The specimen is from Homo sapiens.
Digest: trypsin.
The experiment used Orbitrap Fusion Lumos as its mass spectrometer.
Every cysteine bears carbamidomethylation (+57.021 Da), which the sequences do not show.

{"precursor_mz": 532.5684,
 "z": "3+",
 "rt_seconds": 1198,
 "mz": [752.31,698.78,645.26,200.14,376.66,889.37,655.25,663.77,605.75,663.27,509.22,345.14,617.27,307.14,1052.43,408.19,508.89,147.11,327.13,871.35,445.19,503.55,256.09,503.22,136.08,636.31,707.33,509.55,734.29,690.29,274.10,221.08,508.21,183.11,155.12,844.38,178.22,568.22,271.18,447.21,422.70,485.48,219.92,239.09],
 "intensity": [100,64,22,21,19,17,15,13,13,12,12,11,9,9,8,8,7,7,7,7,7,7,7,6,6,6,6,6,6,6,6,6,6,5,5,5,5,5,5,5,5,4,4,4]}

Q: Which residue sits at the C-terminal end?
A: Lysine, i.e. K.

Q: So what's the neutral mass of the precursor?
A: With 1.00728 as the proton mass, (m/z − 1.00728) × 3 = 1594.683 Da.

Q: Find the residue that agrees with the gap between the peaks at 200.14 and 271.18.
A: The observed gap, 71.04, agrees with the residue mass of alanine (A), 71.04.

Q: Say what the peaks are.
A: imm(Y) (136.08) | y1 (147.11) | b2-NH3 (183.11) | b2 (200.14) | int(ADS-H2O) (256.09) | b3 (271.18) | int(ADS) (274.10) | y2 (307.14) | int(ADSA) (345.14) | y6 2+ (376.66) | y3 (408.19) | b8 2+ (422.70) | y7 2+ (445.19) | y13 3+ (508.89) | y13 3+ M+1 (509.22) | y4 (568.22) | y10 2+ (605.75) | y5 (655.25) | y11 2+ (663.27) | y11 2+ M+1 (663.77) | y12 2+ (698.78) | b7 (707.33) | y6-H2O (734.29) | y6 (752.31) | y7-H2O (871.35) | y7 (889.37) | y8 (1052.43)

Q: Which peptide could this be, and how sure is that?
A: AKADSAYHPSCTCK (secure)